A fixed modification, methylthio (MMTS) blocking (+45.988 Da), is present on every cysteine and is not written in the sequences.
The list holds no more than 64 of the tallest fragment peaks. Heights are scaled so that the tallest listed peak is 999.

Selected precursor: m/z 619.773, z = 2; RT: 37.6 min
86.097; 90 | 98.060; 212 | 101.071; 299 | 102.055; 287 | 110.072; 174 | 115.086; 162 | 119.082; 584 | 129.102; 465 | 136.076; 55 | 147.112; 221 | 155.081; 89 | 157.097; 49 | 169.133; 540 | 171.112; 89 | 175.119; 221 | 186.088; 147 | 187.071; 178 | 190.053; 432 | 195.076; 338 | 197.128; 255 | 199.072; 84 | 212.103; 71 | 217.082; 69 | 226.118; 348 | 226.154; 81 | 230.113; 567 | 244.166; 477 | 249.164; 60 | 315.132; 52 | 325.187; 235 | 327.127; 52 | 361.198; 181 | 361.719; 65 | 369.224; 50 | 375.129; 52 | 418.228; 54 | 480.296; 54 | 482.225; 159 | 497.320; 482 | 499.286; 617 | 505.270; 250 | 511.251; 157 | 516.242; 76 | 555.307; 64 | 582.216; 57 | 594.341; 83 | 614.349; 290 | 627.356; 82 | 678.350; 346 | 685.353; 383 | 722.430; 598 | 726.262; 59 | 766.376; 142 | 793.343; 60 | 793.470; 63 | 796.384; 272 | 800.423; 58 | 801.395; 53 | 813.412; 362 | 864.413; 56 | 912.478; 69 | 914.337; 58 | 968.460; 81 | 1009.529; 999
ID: [Acetyl]-M[Oxidation]QGGEPVSTM[Oxidation]K
Conf.: 0.90
Explained intensity: 20%
Taxon: Homo sapiens
Observed mass: 1237.531 Da
Fragment assignments:
imm. Q: 101.071
imm. E: 102.055
y1-H2O: 129.102
y1: 147.112
b1: 190.053
b3: 375.129
y4-CH4SO: 418.228
y4: 482.225
y10-H2O++: 516.242
y6-CH4SO: 614.349
y6: 678.350
y8: 864.413

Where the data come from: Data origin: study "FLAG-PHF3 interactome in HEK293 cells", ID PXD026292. Organism of origin: Homo sapiens. The study identifies PHF3 as a reader of the phosphorylated RNA polymerase II C-terminal domain and a regulator of transcription and mRNA stability. This dataset maps the PHF3 interactome: FLAG-tagged PHF3 was transiently expressed in HEK293T cells and immunoprecipitated with anti-FLAG beads, with empty-vector immunoprecipitations as controls, across several independent experiments. Recorded for this sample: strain: HEK293T; material: cells (anti-FLAG immunoprecipitate); treatment: empty vector control; time: 48 h after transfection; extract: glycine eluate, trypsin digest. The digesting enzyme was trypsin. Note that the data were acquired on Q Exactive with HCD fragmentation.